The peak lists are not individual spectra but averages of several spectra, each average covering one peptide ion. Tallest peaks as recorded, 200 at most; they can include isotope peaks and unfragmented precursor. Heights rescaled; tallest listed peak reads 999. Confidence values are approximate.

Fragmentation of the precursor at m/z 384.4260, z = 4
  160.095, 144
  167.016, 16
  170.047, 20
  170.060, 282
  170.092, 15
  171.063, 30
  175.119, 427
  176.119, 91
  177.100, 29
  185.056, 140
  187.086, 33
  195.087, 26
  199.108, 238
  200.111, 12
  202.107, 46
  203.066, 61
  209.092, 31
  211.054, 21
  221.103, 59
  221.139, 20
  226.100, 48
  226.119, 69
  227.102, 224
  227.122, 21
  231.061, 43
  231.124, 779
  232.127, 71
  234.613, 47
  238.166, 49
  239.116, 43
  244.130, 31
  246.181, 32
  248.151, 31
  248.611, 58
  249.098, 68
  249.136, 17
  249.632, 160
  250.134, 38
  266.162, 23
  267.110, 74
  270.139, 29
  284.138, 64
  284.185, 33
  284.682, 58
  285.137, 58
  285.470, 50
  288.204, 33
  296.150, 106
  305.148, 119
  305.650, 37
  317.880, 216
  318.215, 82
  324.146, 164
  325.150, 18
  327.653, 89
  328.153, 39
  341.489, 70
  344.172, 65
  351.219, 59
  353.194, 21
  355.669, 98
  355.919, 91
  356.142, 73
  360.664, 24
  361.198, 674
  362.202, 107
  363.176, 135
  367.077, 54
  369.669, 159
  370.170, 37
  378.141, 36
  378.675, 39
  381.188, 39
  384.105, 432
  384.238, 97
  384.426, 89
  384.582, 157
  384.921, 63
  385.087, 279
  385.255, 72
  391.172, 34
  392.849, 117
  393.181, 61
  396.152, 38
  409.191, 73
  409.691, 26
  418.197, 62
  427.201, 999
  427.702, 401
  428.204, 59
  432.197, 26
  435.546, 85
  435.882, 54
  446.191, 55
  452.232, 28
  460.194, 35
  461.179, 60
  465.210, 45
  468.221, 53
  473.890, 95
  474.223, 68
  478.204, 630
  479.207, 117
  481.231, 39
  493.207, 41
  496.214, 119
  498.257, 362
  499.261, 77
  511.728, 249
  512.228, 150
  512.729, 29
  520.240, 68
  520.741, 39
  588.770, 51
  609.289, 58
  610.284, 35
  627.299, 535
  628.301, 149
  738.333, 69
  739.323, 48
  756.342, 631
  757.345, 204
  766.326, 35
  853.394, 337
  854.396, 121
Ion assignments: 175.119 [y(1)] | 176.119 [y(1) M+1] | 199.108 [int(PE-28)] | 200.111 [int(PE-28) M+1] | 203.066 [a(2)] | 209.092 [int(PE-18)] | 227.102 [int(PE)] | 231.061 [b(2)] | 238.166 [int(KH-28)] | 239.116 [int(EH-28)] | 244.130 [int(DK)] | 248.611 [b(4)(2+)] | 249.098 [int(EH-18)] | 249.632 [y(3)(2+)] | 250.134 [y(3)(2+) M+1] | 266.162 [int(KH)] | 267.110 [int(EH)] | 284.138 [int(WP)] | 285.137 [y(6)(3+)] | 285.470 [y(6)(3+) M+1] | 296.150 [int(HW-28)] | 305.148 [y(4)-18(2+)] | 305.650 [y(4)-18(2+) M+1] | 324.146 [int(HW)] | 325.150 [int(HW) M+1] | 344.172 [y(2)-17] | 355.669 [y(10)(4+)] | 355.919 [y(10)(4+) M+1] | 356.142 [int(PEE)] | 361.198 [y(2)] | 362.202 [y(2) M+1] | 369.669 [y(5)-18(2+)] | 370.170 [y(5)-18(2+) M+1] | 378.141 [int(EEH-18)] | 378.675 [y(5)(2+)] | 381.188 [int(DKH)] | 384.426 [p(4+)] | 392.849 [y(8)(3+)] | 393.181 [y(8)(3+) M+1] | 396.152 [int(EEH)] | 418.197 [y(6)-18(2+)] | 427.201 [y(6)(2+)] | 427.702 [y(6)(2+) M+1] | 428.204 [y(6)(2+) M+2] | 435.546 [y(9)(3+)] | 435.882 [y(9)(3+) M+1] | 468.221 [a(4)] | 473.890 [y(10)(3+)] | 474.223 [y(10)(3+) M+1] | 478.204 [b(4)-18] | 479.207 [b(4)-18 M+1] | 481.231 [y(3)-17] | 493.207 [int(PEEH)] | 496.214 [b(4)] | 498.257 [y(3)] | 499.261 [y(3) M+1] | 511.728 [y(7)-17(2+)] | 512.228 [p(3+)] | 520.240 [y(7)(2+)] | 520.741 [y(7)(2+) M+1] | 588.770 [y(8)(2+)] | 609.289 [y(4)-18] | 610.284 [y(4)-18 M+1] | 627.299 [y(4)] | 628.301 [y(4) M+1] | 738.333 [y(5)-18] | 739.323 [y(5)-18 M+1] | 756.342 [y(5)] | 757.345 [y(5) M+1] | 853.394 [y(6)] | 854.396 [y(6) M+1]
Top hit: DDKHWPEEHWR
Match confidence: confident
PTMs: none; Elemental formula: C69H91N21O20; Bond coverage: 10 of 10; Stretches of unproven order: none

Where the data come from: The sample analysed here came from Escherichia coli. MS2 fragmentation method: HCD.